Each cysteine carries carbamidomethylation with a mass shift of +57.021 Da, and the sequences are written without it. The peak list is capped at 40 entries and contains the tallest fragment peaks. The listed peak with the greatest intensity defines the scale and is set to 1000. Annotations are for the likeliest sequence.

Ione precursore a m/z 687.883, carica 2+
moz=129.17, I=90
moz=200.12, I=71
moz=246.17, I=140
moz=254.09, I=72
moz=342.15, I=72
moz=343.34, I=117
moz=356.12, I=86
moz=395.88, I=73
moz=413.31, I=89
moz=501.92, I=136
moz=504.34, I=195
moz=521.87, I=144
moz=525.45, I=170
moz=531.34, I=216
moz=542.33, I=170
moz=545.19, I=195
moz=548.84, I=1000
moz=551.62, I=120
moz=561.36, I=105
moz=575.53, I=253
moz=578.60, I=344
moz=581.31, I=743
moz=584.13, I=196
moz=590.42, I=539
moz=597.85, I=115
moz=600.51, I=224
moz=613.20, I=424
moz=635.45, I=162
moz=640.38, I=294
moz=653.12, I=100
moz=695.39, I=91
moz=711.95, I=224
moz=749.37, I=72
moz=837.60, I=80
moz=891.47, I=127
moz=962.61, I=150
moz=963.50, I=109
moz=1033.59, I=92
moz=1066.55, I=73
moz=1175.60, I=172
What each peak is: y1-H2O = 129.17, b2 = 200.12, y2 = 246.17, b3-NH3 = 254.09, b4 = 342.15, b5 = 413.31, y5 = 561.36, y7 = 749.37, y9 = 891.47, y10 = 962.61, y10 isotope = 963.50, y11 = 1033.59, y13 = 1175.60
Candidates: {"KAAAAAAATSSVEVK": "90%"}
Mods: none
Formula: C58H103N17O21
Calculated monoisotopic mass: 1373.7514 Da
Precursor neutral mass: 1373.751 Da
Stretches of unproven order: K1-A2, T9-S10, S11-E13, V14-K15

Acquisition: Species sampled: Arabidopsis thaliana. Sample conditions: treatment: CLE45 peptide; material: roots; dose: 20 nM; time: 3 h treatment; extract: anti-GFP immunoprecipitate, gel lane 15-250 kDa. Protease used: trypsin. Instrument | Orbitrap Fusion. Fragment m/z values are accurate only to about 0.5.